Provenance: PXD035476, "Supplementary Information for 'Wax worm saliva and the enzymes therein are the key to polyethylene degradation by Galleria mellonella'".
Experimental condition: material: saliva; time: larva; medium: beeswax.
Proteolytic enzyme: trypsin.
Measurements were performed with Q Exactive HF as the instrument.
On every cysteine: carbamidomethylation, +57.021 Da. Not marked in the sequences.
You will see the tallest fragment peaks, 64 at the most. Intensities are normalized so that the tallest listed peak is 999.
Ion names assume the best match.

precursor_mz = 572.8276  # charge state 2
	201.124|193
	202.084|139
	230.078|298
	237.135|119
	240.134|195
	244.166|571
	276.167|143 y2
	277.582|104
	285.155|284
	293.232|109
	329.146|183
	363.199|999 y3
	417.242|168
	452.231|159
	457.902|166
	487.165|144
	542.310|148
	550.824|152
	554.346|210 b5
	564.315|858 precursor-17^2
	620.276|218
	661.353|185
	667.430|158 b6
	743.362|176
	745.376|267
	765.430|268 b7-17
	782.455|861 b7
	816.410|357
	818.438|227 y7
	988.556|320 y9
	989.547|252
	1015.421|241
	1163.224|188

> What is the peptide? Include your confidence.
RAVLNIDSTR
Conf.: 99%